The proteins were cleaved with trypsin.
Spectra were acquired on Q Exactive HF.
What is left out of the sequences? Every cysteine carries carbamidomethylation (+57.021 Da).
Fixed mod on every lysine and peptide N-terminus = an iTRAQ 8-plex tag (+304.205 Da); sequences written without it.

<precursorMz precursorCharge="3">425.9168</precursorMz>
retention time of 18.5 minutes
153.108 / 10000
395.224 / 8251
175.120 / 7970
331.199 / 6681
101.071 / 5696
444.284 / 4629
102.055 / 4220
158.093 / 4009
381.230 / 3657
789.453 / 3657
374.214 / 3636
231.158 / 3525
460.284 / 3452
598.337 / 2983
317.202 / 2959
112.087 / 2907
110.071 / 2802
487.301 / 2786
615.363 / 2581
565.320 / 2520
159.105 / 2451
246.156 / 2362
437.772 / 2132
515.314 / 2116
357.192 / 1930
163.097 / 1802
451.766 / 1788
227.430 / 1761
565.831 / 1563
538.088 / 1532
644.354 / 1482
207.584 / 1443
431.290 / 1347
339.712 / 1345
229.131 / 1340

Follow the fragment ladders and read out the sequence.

Neutral mass 1274.729 Da (precursor m/z 425.9168, 3+).

y ladder (C-terminus first), start = water + proton (19.018):
y1 175.120: +156.102 = R
y2 246.156: +71.036 = A
y3 374.214: +128.058 = Q
y4 487.301: +113.087 = L/I
y5 615.363: +128.062 = Q
Delta (MH+ - last y): 660.37 = an unresolved gap

Result: (660.37 Da)QLQAR, incomplete where a mass is shown. Read L as L or I.

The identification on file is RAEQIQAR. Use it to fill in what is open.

660.37: (itraq8)-RAE, 660.386 by calculation
The whole peptide comes to 1274.736 Da, against 1274.729 measured.

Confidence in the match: near certain, 99%
Annotated peaks: 101.071 imm(Q); 102.055 imm(E); 112.087 imm(R-NH3); 158.093 y1-NH3; 175.120 y1; 229.131 y2-NH3; 231.158 b1++; 246.156 y2; 331.199 b3++; 357.192 y3-NH3; 374.214 y3; 395.224 b4++; 451.766 b5++; 487.301 y4; 598.337 y5-NH3; 615.363 y5; 644.354 b3-NH3; 789.453 b4